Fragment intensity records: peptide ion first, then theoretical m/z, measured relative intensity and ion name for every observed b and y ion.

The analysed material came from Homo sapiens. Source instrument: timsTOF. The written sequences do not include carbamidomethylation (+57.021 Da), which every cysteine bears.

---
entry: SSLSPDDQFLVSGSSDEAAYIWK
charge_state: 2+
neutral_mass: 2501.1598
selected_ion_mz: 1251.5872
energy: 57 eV
mass: [333.192,446.276,609.340,680.377,977.421,1090.505,1189.573,1226.569]
intensity: [94,31,98,59,49,45,100,39]
label: ["y2+","y3+","y4+","y5+","b9+","b10+","b11+","y11+"]

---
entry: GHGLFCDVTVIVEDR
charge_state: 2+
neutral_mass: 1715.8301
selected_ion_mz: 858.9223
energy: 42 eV
mass: [195.088,252.109,365.193,419.188,512.262,518.257,631.341,730.409,787.319,831.457,886.388,930.525,1086.504,1205.583,1352.651,1522.757]
intensity: [100,75,62,63,10,66,48,53,52,54,57,41,30,66,17,33]
label: ["b2+","b3+","b4+","y3+","b5+","y4+","y5+","y6+","b7+","y7+","b8+","y8+","b10+","y10+","y11+","y13+"]

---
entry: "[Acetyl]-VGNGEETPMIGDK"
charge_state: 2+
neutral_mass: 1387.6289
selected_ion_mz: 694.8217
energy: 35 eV
mass: [319.161,432.245,499.215,628.257,660.339,729.305,890.429,957.398,1019.471,1070.482,1076.493,1127.504,1190.536]
intensity: [48,69,56,79,78,45,63,66,62,73,100,49,38]
label: ["y3+","y4+","b5+","b6+","y6+","b7+","y8+","b9+","y9+","b10+","y10+","b11+","y11+"]

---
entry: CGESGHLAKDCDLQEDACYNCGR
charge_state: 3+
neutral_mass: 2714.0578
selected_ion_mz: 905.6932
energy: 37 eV
mass: [491.155,506.214,628.214,636.740,669.277,693.282,722.303,741.298,786.333,829.308,850.854,900.345,908.367,940.431,952.372,1015.372,1044.433,1105.433,1272.473]
intensity: [32,52,41,7,43,100,34,52,69,45,63,29,38,39,51,46,38,45,25]
label: ["b5+","y4+","b6+","y10++","y5+","y11++","b13++","b7+","b14++","y6+","b15++","y7+","b16++","b9+","y15++","y8+","y17++","b19++","y10+"]

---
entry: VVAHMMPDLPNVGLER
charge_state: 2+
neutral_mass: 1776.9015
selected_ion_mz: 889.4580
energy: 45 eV
mass: [304.162,407.240,538.281,669.321,784.431,881.401,897.515,1091.538,1109.595,1240.635]
intensity: [100,25,49,61,49,58,20,66,44,62]
label: ["y2+","b4+","b5+","b6+","y7+","b8+","y8+","b10+","y10+","y11+"]

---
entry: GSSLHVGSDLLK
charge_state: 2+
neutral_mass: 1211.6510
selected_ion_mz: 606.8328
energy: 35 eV
mass: [345.177,373.281,482.236,581.304,632.361,725.358,731.430,840.385,868.489,953.469]
intensity: [47,69,75,100,72,62,83,80,41,53]
label: ["b4+","y3+","b5+","b6+","y6+","b8+","y7+","b9+","y8+","b10+"]